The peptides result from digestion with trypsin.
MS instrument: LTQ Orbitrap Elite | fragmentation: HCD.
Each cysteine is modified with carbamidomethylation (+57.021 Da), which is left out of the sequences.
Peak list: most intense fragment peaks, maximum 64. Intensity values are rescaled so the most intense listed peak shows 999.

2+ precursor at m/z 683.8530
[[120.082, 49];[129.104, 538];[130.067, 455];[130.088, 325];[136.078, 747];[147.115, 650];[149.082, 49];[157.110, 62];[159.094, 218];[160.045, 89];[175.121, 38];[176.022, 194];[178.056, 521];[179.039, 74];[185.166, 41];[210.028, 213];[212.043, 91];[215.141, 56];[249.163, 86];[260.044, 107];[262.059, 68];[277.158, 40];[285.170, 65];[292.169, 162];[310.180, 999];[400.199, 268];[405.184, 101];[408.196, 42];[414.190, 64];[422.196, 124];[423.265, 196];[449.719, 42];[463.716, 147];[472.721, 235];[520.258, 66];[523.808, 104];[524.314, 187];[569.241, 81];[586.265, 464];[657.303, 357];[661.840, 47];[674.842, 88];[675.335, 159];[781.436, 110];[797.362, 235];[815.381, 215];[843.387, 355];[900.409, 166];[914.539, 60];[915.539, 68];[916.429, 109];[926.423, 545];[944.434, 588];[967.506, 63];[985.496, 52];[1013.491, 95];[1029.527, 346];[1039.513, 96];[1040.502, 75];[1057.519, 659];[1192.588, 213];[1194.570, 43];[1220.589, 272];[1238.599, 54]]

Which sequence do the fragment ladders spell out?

For precursor m/z 683.8530 and charge 2+: neutral mass 1365.691 Da.

We read the y series from the C-terminus, starting from water plus a proton (19.018):
y1 147.115: +128.097 = K
y2 310.180: +163.065 = Y
y3 423.265: +113.085 = L/I
y4 524.314: +101.049 = T
y6 781.436: +257.122 = a gap, perhaps A + W, or E + K
y 967.506: +186.070 = a gap, perhaps W, or A + D, or E + G
Interval from the last y ion to the full peptide (MH+): 399.19 = residues left unassigned

The b ladder begins at 1.007 (a proton) and is read from the N-terminus:
b2 285.170: +284.163 = a gap, perhaps Q + R
b3 400.199: +115.029 = D
b 586.265: +186.066 = a gap, perhaps W, or A + D, or E + G
b 657.303: +71.038 = A
b 843.387: +186.084 = W
b 944.434: +101.047 = T
b 1057.519: +113.085 = L/I
b 1220.589: +163.070 = Y
End of the b ladder to MH+ - H2O: 128.10 = K

Partial sequence: {284.163}D{186.066}AWTLYK. Leu and Ile weigh the same, so both are written L.

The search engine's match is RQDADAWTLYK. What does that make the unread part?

Gap 284.163 -> RQ (284.160)
Gap 186.066 -> AD (186.064)
The whole peptide comes to 1365.668 Da, against 1365.691 measured.

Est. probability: 0.90
Fragment ions: 129.104 [y1-H2O], 130.088 [y1-NH3], 136.078 [imm. Y], 147.115 [y1], 159.094 [imm. W], 215.141 [int(TL)], 249.163 [int(LY-CO)], 277.158 [int(LY)], 285.170 [b2], 292.169 [y2-H2O], 310.180 [y2], 400.199 [b3], 422.196 [b7++], 423.265 [y3], 463.716 [b8-H2O++], 472.721 [b8++], 520.258 [b9-H2O++], 524.314 [y4], 569.241 [b5-NH3], 586.265 [b5], 657.303 [b6], 674.842 [parent-H2O++], 675.335 [parent-NH3++], 781.436 [y6], 843.387 [b7], 926.423 [b8-H2O], 944.434 [b8], 967.506 [y8], 1029.527 [a9], 1039.513 [b9-H2O], 1040.502 [b9-NH3], 1057.519 [b9], 1192.588 [y10-H2O], 1220.589 [b10]